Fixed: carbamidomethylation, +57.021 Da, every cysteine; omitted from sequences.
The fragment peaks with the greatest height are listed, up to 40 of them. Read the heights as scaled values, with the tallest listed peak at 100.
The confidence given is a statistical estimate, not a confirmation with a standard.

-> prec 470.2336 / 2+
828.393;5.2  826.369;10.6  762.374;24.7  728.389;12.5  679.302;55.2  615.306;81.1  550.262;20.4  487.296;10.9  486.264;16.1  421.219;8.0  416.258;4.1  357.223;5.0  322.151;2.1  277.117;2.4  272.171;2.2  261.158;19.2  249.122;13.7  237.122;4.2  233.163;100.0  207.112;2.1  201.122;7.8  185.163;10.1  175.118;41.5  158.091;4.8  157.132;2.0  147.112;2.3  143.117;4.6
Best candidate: LFEQ[+0.9840]VM[+15.9949]R [0.99]
PTMs: deamidation on Q4 and oxidation on M6
Elemental formula: C41H66N10O13S
Calculated monoisotopic mass: 938.4532 Da
Error: -0.5 ppm
Intensity explained: 86%
Bonds covered: 6 of 6
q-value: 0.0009
Protein match: Myeloperoxidase (MPO, P05164)
Location: 572-578
Taxon: Homo sapiens
Neutral mass: 938.453 Da
Order taken from the database: none
Annotated peaks:
828.393;5.2(unassigned)  826.369;10.6(y_6)  762.374;24.7(y_6-64)  728.389;12.5(unassigned)  679.302;55.2(y_5)  615.306;81.1(y_5-64)  550.262;20.4(y_4)  487.296;10.9(unassigned)  486.264;16.1(y_4-64)  421.219;8.0(y_3)  416.258;4.1(unassigned)  357.223;5.0(y_3-64)  322.151;2.1(y_2)  277.117;2.4(internal FE)  272.171;2.2(unassigned)  261.158;19.2(b_2)  249.122;13.7(internal FE-28)  237.122;4.2(unassigned)  233.163;100.0(a_2)  207.112;2.1(unassigned)  201.122;7.8(unassigned)  185.163;10.1(unassigned)  175.118;41.5(y_1)  158.091;4.8(y_1-17)  157.132;2.0(unassigned)  147.112;2.3(unassigned)  143.117;4.6(unassigned)

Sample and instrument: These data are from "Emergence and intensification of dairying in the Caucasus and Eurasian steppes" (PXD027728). Material from Homo sapiens was analysed. Sample details: material: dental calculus. The protease used was trypsin. The spectra were recorded on Q Exactive.